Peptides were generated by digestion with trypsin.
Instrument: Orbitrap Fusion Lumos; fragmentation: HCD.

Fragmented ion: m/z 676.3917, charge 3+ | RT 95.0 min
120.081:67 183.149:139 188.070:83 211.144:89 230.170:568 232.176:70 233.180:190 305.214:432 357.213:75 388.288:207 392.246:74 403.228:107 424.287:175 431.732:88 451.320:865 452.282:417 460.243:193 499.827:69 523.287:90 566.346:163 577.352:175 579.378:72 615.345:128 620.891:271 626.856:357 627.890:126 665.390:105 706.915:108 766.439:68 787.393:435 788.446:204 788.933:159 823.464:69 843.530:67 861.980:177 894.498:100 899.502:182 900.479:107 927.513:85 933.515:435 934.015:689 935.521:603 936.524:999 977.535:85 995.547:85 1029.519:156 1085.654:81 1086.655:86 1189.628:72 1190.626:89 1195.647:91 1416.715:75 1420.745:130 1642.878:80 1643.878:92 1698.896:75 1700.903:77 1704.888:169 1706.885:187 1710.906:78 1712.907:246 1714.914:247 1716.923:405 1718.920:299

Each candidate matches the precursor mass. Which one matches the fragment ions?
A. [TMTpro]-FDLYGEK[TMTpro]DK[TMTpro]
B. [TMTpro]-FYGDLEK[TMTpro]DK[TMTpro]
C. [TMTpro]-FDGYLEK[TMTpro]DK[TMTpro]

B, [TMTpro]-FYGDLEK[TMTpro]DK[TMTpro]. Compare the matched b and y ions: 8 for A, 12 for B and 10 for C.

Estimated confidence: very strong, 99%
Interpreted peaks: y1 = 451.320 | y2 = 566.346 | y3++ = 499.827 | y5++ = 620.891 | y7++ = 706.915 | y8++ = 788.446 | b1 = 452.282 | b2 = 615.345 | b4 = 787.393 | b5 = 900.479 | b6 = 1029.519 | b8++ = 788.933 | a1 = 424.287 | imm(F) = 120.081 | intact tag = 305.214